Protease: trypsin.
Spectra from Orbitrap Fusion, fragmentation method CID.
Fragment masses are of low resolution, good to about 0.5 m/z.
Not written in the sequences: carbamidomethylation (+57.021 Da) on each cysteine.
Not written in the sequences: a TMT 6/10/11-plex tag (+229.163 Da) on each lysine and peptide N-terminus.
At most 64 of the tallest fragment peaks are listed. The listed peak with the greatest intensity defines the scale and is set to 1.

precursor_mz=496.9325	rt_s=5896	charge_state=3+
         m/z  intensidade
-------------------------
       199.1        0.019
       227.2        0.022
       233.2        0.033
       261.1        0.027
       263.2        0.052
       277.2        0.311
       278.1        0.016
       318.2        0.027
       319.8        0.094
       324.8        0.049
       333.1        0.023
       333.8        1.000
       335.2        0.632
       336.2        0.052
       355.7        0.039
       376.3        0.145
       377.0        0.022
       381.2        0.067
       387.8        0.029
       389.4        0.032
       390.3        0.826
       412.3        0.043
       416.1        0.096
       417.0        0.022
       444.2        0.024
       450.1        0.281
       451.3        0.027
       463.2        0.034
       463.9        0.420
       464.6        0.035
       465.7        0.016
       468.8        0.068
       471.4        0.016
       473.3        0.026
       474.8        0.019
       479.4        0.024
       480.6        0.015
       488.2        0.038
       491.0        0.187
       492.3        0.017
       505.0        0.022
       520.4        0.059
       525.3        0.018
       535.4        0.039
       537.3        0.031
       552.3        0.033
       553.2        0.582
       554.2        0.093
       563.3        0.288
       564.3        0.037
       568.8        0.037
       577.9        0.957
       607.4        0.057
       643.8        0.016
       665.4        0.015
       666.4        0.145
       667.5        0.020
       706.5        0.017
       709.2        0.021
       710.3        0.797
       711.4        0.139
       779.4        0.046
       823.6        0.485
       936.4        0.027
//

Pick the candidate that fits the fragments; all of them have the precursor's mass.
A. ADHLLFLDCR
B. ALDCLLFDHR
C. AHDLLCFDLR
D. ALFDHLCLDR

A
The b and y ion matches total 20 for A, 1 for B, 12 for C and 3 for D.

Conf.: high, 99%
Peaks accounted for: {"277.2": "b3++", "318.2": "y2-NH3", "333.8": "b4++", "335.2": "y2", "355.7": "y5++", "390.3": "b5++", "412.3": "y6++", "416.1": "b2", "417.0": "b2 isotope", "450.1": "y3", "463.9": "b6++", "468.8": "y7++", "491.0": "parent-H2O+++", "520.4": "b7++", "535.4": "b3-H2O", "537.3": "y8++", "553.2": "b3", "554.2": "b3 isotope", "563.3": "y4", "564.3": "y4 isotope", "577.9": "b8++", "666.4": "b4", "667.5": "b4 isotope", "710.3": "y5", "711.4": "y5 isotope", "779.4": "b5", "823.6": "y6", "936.4": "y7"}